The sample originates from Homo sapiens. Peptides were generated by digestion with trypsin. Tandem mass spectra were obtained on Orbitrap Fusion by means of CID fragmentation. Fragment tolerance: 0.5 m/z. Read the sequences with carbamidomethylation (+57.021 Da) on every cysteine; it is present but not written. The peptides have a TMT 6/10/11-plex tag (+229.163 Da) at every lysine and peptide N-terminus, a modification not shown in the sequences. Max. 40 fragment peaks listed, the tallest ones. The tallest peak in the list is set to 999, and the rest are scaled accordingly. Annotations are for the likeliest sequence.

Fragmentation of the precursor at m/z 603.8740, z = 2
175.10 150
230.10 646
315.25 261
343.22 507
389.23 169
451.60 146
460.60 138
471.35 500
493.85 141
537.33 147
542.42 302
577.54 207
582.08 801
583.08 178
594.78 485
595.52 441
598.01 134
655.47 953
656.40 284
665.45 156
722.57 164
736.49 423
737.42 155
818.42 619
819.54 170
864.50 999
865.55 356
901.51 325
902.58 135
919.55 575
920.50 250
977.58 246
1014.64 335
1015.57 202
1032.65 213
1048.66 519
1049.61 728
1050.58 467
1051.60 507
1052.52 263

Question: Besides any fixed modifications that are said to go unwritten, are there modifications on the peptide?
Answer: Nope.

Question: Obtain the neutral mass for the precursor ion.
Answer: 1205.733 Da = 2 × (m/z − 1.00728).

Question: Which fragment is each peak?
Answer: y1 (175.10); y3 (389.23); y5 (665.45); y6 (736.49); y7 (864.50); b1 (343.22); b2 (471.35); b3 (542.42); b4 (655.47); b5 (818.42); b6 (919.55); b7 (1032.65); b6-18 (901.51); b7-18 (1014.64); a1 (315.25); prec-18^2+ (594.78); b4 13C (656.40); y6 13C (737.42); b5 13C (819.54); y7 13C (865.55); b6 13C (920.50)

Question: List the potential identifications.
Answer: LQALYTIR
Confidence in the match: very strong

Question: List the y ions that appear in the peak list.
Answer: y1, y3, y5, y6 and y7.

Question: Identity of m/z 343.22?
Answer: Peak m/z 343.22 -> b1: the first residue (L), charge 1+.